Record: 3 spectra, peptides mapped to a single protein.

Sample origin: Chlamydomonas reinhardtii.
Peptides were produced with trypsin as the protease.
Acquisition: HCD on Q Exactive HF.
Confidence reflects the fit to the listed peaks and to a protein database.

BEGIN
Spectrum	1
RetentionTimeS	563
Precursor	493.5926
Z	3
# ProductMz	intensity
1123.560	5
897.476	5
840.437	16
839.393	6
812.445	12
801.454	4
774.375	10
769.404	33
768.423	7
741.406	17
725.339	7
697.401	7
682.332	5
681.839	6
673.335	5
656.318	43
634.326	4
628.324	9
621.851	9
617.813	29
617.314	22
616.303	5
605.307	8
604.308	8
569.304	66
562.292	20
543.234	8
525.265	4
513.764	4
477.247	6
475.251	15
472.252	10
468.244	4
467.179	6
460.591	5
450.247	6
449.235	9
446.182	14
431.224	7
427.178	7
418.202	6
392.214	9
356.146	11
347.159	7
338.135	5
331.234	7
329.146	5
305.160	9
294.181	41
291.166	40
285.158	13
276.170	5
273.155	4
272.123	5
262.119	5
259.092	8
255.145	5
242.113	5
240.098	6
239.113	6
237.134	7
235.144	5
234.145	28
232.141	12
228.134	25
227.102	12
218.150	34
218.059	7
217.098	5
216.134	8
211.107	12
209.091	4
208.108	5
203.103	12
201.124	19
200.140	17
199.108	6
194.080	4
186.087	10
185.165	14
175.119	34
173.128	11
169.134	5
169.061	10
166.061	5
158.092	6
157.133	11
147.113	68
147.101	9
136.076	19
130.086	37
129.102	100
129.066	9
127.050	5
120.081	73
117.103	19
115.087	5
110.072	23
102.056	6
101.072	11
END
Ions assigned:
mz,ion
101.07,Q immonium
102.06,E immonium
158.09,y1-NH3
175.12,y1
200.14,a2
211.11,b2-NH3
228.13,b2
285.16,y5++
338.14,int. PEE-H2O
356.15,int. PEE
449.24,y8++
472.25,y4
513.76,y9++
562.29,y10++
569.30,y5
617.31,y11-H2O++
617.81,y11-NH3++
681.84,y12-NH3++
697.40,y6
768.42,y7
897.48,y8
1123.56,y10
Proposed peptide: VQQPEEAKPPAER
P(correct): 99%

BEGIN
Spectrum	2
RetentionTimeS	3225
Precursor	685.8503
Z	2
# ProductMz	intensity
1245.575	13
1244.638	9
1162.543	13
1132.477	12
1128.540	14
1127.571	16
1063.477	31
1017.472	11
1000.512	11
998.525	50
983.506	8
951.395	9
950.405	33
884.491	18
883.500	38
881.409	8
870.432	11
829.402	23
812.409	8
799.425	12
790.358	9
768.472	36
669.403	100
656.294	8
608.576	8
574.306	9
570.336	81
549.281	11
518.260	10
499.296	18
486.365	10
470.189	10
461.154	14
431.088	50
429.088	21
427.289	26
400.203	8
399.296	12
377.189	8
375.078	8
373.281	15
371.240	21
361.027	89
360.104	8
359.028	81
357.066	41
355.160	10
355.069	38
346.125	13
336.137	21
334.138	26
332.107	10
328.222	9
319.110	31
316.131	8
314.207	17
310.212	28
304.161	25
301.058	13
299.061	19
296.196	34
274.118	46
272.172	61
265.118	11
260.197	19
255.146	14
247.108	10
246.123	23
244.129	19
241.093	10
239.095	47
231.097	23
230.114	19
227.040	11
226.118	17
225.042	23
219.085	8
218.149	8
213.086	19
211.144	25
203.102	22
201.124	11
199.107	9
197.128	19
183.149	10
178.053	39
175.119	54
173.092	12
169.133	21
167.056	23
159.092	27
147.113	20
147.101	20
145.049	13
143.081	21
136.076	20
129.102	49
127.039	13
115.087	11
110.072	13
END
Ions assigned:
mz,ion
115.09,a2
143.08,b2
175.12,y1
226.12,b3-H2O
244.13,b3
255.15,y2-NH3
272.17,y2
346.13,int. TED
355.16,b4-H2O
360.10,int. EDD
371.24,y3
461.15,int. TEDD
470.19,b5-H2O
499.30,y4
570.34,y5
669.40,y6
768.47,y7
883.50,y8
998.53,y9
1127.57,y10
Proposed peptide: AATEDDVVAQVPR
P(correct): 99%

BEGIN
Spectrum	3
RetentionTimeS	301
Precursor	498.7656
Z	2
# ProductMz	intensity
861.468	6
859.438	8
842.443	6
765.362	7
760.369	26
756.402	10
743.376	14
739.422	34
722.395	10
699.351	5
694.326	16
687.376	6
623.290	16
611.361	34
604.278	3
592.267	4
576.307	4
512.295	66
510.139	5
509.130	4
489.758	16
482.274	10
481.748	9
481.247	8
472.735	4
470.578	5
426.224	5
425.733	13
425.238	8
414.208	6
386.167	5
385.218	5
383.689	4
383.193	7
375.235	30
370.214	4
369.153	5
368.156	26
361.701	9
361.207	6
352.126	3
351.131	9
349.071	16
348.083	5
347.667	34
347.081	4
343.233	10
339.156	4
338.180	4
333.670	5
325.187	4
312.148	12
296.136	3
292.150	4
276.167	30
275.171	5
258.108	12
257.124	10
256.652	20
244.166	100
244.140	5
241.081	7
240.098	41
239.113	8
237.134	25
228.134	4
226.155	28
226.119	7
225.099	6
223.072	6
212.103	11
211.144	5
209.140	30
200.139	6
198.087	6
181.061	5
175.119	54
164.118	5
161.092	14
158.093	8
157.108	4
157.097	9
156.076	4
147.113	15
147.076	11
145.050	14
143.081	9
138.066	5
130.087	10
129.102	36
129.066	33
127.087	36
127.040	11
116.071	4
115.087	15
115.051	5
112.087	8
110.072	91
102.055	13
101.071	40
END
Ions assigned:
mz,ion
101.07,Q immonium
102.06,a1
110.07,H immonium
112.09,R-NH3 immonium
157.11,y1-H2O
158.09,y1-NH3
175.12,y1
240.10,b2-H2O
241.08,b2-NH3
256.65,y4++
258.11,b2
276.17,y2
338.18,int. HVT
361.21,y6-H2O++
361.70,y6-NH3++
368.16,b3-H2O
370.21,y6++
375.24,y3
386.17,b3
425.24,y7-H2O++
425.73,y7-NH3++
489.76,prec-H2O++
512.30,y4
604.28,b5-H2O
611.36,y5
722.40,y6-NH3
739.42,y6
Proposed peptide: EQQVHVTR
P(correct): 99%

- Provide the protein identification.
  Uncharacterized protein (CHLRE_03g153700v5, A0A2K3DVV8).

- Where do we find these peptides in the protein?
  VQQPEEAKPPAER (23-35), AATEDDVVAQVPR (176-188), EQQVHVTR (230-237).

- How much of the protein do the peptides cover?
  Coverage 6% (34/556 residues).